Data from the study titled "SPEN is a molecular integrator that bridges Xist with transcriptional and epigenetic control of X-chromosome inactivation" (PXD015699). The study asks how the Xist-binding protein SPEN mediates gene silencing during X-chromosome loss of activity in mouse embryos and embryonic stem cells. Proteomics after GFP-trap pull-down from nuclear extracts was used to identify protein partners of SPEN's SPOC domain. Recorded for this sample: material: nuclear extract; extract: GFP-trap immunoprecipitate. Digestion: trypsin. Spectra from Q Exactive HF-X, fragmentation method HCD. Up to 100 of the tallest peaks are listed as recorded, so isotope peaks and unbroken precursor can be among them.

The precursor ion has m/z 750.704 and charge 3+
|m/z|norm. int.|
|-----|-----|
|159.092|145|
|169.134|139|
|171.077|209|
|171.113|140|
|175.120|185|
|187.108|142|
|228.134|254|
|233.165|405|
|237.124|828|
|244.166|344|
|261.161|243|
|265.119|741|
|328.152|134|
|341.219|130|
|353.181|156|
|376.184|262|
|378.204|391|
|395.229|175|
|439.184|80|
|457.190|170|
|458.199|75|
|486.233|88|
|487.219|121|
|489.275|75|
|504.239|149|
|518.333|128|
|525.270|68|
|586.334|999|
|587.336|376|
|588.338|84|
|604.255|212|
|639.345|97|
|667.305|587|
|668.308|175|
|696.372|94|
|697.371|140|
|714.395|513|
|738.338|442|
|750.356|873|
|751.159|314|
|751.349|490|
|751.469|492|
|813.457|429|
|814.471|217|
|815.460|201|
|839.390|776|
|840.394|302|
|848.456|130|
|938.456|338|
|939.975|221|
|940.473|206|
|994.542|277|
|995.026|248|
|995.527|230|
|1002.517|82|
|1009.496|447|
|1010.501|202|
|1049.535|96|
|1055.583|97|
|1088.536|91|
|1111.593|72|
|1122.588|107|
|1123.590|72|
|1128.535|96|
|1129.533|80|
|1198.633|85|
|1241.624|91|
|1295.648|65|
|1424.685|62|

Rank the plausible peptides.
TYLFPETEFIAVTAYQNDK, 99%

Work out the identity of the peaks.
171.113,AV internal
233.165,LF-CO internal
237.124,a2
261.161,LF internal
265.119,b2
328.152,PET internal
376.184,y3
378.204,b3
457.190,PETE internal
486.233,y4-H2O
487.219,y4-NH3
504.239,y4
525.270,b4
667.305,y5
668.308,y5 iso1
738.338,y6
839.390,y7
840.394,y7 iso1
938.456,y8
1009.496,y9
1010.501,y9 iso1
1122.588,y10
1123.590,y10 iso1
1128.535,b9
1129.533,b9 iso1
1241.624,b10

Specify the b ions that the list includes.
b2, b3, b4, b9 and b10.

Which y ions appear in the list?
y3, y4, y5, y6, y7, y8, y9 and y10.

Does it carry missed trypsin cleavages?
None present.